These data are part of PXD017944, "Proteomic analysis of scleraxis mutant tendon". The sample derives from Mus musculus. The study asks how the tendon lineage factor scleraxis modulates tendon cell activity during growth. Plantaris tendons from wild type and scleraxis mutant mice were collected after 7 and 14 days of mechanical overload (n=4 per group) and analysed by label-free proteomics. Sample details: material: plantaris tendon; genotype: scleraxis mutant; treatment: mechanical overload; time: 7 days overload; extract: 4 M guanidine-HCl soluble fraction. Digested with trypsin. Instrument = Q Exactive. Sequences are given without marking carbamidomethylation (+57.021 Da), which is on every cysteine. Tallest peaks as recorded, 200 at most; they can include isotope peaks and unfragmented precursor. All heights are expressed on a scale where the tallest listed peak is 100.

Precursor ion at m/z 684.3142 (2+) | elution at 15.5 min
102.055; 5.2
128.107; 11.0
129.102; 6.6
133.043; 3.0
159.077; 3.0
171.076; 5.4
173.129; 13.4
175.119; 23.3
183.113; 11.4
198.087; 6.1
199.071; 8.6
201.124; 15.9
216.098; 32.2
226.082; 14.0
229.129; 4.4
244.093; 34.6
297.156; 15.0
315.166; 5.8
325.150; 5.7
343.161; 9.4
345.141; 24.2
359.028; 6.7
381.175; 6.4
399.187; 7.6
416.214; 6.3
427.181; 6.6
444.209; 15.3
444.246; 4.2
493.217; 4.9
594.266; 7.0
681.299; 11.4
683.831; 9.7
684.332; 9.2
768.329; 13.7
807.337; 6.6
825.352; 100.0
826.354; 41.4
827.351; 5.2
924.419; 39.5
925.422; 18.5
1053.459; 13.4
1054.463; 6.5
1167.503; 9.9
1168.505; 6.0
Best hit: VTNEVGSSTCSAR (prob. 0.99)
Calculated mass: 1366.6147 Da
Precursor error: -0.6 ppm
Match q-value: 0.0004
Taxon: Mus musculus
Observed mass: 1366.614 Da
What each peak is: 825.352 [y8]; 826.354 [y8 M+1]; 924.419 [y9]; 244.093 [int(NE)]; 216.098 [int(TN)]; 345.141 [int(TNE)]; 175.119 [y1]; 925.422 [y9 M+1]; 201.124 [b2]; 444.209 [b4]; 297.156 [b3-H2O]; 226.082 [int(NE-H2O)]; 768.329 [y7]; 1053.459 [y10]; 173.129 [a2]; 183.113 [b2-H2O]; 681.299 [y6]; 1167.503 [y11]; 343.161 [int(NEV)]; 594.266 [y5]; 807.337 [y8-H2O]; 427.181 [b4-NH3]; 1054.463 [y10 M+1]; 416.214 [a4]; 198.087 [int(TN-H2O)]; 1168.505 [y11 M+1]; 315.166 [b3]; 325.150 [int(NEV-H2O)]; 102.055 [immonium E]; 827.351 [y8 M+2]; 493.217 [y4]; 229.129 [y2-NH3]; 133.043 [immonium C(cam)]; 159.077 [int(SA)]